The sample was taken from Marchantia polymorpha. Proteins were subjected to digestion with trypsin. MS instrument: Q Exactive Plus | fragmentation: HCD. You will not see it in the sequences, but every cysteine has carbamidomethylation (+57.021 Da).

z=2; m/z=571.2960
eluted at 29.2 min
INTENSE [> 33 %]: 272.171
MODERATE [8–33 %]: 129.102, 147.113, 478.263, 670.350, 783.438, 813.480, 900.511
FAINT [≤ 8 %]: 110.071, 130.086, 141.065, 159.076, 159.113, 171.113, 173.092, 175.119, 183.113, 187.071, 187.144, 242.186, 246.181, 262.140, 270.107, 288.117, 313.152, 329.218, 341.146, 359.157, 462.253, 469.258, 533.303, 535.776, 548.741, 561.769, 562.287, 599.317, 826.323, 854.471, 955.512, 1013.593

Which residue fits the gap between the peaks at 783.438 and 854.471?
Subtraction gives 71.033, which matches the residue mass of alanine (A) (71.037).

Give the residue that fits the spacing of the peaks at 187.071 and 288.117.
Subtraction gives 101.046, which matches the residue mass of threonine (T) (101.048).

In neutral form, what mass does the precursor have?
By the relation M = (m/z − 1.00728) × 2, M is 1140.577 Da.

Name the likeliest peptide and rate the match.
ADTAIAHSLDK
Conf.: near certain

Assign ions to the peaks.
147.113 y(1) +K; 262.140 y(2) +D; 462.253 y(4) +SL; 599.317 y(5) +H; 670.350 y(6) +A; 783.438 y(7) +I; 854.471 y(8) +A; 955.512 y(9) +T; 478.263 y(9)(2+); 535.776 y(10)(2+) +D; 187.071 b(2) +AD; 288.117 b(3) +T; 359.157 b(4) +A; 129.102 y(1)-H2O; 130.086 y(1)-NH3; 469.258 y(9)-H2O(2+); 270.107 b(3)-H2O; 341.146 b(4)-H2O; 159.076 a(2); 562.287 prec-H2O(2+); 110.071 immonium H
Looks chimeric with: KLSPATQVAVK (2+, m/z 571.35): 242.186 b(2); 246.181 y(2); 329.218 b(3); 813.480 y(8); 900.511 y(9); 1013.593 y(10)